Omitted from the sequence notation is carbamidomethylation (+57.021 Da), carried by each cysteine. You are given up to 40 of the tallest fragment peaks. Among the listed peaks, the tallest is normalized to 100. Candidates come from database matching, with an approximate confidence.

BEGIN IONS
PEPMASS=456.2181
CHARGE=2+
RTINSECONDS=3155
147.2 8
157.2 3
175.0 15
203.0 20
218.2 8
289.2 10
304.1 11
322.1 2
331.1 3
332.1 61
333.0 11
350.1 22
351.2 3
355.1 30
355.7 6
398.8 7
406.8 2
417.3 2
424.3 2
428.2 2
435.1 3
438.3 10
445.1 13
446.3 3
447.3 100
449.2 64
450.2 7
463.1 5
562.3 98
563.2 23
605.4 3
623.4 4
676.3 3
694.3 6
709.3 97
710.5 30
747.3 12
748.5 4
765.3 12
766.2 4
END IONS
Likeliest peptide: DSFLCAAK [secure, 99%]
PTMs: only the fixed ones
Chemical formula: C39H62N10O13S
Theoretical neutral mass: 910.4219 Da
Error: -0.2 ppm
Cleavages seen: 7 of 7
Source protein: Uncharacterized protein (TIGR00266 family) (HNR31_000680, A0A7V9Z4R4)
Organism: Thermaerobacillus caldiproteolyticus
Neutral mass: 910.422 Da
Stretches of unproven order: none
Peak assignments: precursor-H2O^2 447.3, y5 562.3, y6 709.3, y4 449.2, b3-H2O 332.1, y6^2 355.1, y6 13C 710.5, y5 13C 563.2, b3 350.1, b2 203.0, a2 175.0, b4-H2O 445.1, b7 765.3, b7-H2O 747.3, y3 289.2, y2 218.2, y1 147.2, y4 13C 450.2, y7^2 398.8, b6 694.3, b4 463.1, b7 13C 766.2, b5 623.4, b6-H2O 676.3, b3 13C 351.2, b4-H2O 13C 446.3, a3 322.1

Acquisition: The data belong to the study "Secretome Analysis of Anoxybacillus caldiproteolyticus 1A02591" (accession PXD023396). Taxon: Thermaerobacillus caldiproteolyticus. Sample details: strain: 1A02591; material: culture supernatant (secretome); medium: casein medium (0.3% casein, 0.2% yeast extract, artificial seawater, pH 7.5); time: 12 h growth at 55°C; extract: TCA/acetone precipitated proteins, trypsin digest; genome: JAEILW000000000. Proteolysis was carried out with trypsin. Instrument: LTQ Orbitrap Elite, CID. The fragment scans are low resolution (about ±0.5 m/z).